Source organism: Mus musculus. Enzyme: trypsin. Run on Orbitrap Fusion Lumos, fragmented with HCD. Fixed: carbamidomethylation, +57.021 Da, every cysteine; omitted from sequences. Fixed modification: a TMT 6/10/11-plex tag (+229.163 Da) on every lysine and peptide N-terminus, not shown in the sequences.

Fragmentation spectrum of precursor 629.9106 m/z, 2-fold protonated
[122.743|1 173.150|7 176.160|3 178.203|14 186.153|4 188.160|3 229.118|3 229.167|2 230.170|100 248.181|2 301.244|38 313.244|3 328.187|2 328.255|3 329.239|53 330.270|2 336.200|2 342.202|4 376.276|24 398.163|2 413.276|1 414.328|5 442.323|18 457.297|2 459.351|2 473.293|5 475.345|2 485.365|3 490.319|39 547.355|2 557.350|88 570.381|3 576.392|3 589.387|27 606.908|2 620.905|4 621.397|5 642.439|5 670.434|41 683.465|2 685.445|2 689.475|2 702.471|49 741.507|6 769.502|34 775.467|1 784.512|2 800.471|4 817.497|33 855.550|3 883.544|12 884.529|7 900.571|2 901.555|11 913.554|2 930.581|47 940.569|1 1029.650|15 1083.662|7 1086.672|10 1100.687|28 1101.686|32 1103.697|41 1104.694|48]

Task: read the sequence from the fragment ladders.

The precursor, m/z 629.9106 with charge state 2+, has neutral mass 1257.807 Da.

y series, read from the C-terminus, starting from water plus a proton (19.018):
y1 376.276: +357.258 = K(+229.16)
y2 490.319: +114.043 = N
y3 589.387: +99.068 = V
y4 702.471: +113.084 = L/I
y5 817.497: +115.026 = D
y6 930.581: +113.084 = L/I
Delta mass, final y ion to intact peptide (MH+): 328.23 = V with the terminal +229.16

b ions read from the N-terminal end; the starting point is a proton (1.007):
b1 329.239: +328.232 = V with the terminal +229.16
b2 442.323: +113.084 = L/I
b3 557.350: +115.027 = D
b4 670.434: +113.084 = L/I
b5 769.502: +99.068 = V
b6 883.544: +114.042 = N
Interval from the last b ion to the full peptide (MH+ less H2O): 357.26 = K(+229.16)

The peptide VIDLVNK is the match, with a theoretical mass of 1257.806 Da. Caveat: nothing in these steps tells L from I.

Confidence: 99%
Fragment annotation: 376.276 = y1, 490.319 = y2, 589.387 = y3, 702.471 = y4, 817.497 = y5, 930.581 = y6, 329.239 = b1, 442.323 = b2, 557.350 = b3, 670.434 = b4, 769.502 = b5, 883.544 = b6, 473.293 = y2-17, 685.445 = y4-17, 800.471 = y5-17, 913.554 = y6-17, 301.244 = a1, 414.328 = a2, 642.439 = a4, 741.507 = a5, 855.550 = a6, 620.905 = precursor-18^2, 621.397 = precursor-17^2, 229.118 = internal ID, 328.187 = internal DLV, 342.202 = internal IDL, 230.170 = tag ion
Apparently also in the isolation window: VAGILTVK (2+, m/z 629.93): 457.297 = b3, 475.345 = y2, 570.381 = b4, 576.392 = y3, 683.465 = b5, 689.475 = y4, 784.512 = b6